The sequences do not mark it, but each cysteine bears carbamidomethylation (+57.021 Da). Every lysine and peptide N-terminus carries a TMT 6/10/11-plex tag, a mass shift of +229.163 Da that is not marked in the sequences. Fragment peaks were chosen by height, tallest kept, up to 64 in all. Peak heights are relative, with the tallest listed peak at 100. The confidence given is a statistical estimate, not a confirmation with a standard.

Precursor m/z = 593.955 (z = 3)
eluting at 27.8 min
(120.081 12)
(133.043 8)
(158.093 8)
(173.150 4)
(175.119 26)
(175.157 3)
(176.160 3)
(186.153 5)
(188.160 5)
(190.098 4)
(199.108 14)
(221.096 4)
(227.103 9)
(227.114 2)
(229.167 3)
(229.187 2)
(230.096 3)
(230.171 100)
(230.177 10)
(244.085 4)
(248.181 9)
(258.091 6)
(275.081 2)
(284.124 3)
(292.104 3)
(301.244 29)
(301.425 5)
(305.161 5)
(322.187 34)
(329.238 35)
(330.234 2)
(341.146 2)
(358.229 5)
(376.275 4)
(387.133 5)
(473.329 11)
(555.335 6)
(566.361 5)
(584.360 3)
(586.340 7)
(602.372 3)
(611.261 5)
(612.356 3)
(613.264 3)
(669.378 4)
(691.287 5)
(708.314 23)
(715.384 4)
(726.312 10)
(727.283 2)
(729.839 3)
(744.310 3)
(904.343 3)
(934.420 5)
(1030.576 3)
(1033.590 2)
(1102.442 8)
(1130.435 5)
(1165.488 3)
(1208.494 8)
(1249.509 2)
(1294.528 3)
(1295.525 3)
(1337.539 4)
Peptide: VPEGGCSRPCEFR
Confidence: almost certain, 99%
Could also be: none found
Formula: C71[13C]4H119N22[15N]O23S2
Intensity explained: 73%
Source protein: NFX1-type zinc finger-containing protein 1 (Znfx1, Q8R151)
Location: 1276-1288
Species: Mus musculus
Stretches of unproven order: P2-E3, C6-R8, C10-E11
Ions assigned:
mz,ion
120.081,imm(F)
133.043,imm(C(cam))
158.093,y1-NH3
175.119,y1
199.108,int. PE-CO
227.103,int. PE
230.096,int. PC-CO
230.171,cleaved tag
258.091,int. PC
275.081,int. GGC
284.124,int. PEG
301.244,a1
305.161,y2-NH3
322.187,y2
329.238,b1
341.146,int. PEGG
387.133,int. PCE
555.335,b3
584.360,a4
611.261,y4
612.356,b4
613.264,y10 2+
669.378,b5
691.287,y5-NH3
708.314,y5
726.312,y12 2+
729.839,b11 2+
934.420,y7-NH3
1208.494,y10-NH3
1337.539,y11-NH3

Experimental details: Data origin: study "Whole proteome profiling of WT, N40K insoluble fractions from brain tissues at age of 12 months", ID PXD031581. Organism(s): Mus musculus. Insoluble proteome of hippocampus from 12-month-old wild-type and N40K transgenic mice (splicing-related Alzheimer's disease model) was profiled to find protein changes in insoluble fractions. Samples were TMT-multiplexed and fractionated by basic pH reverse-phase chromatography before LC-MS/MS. Experimental condition: run type: fraction series; material: hippocampus; time: 12 months of age; extract: RIPA-insoluble fraction (8 M urea, 2% SDS); tmt mix: wild type and N40K transgenic; fraction: 32. Digestion enzyme: trypsin. The instrument was Q Exactive HF, and the fragmentation method was HCD.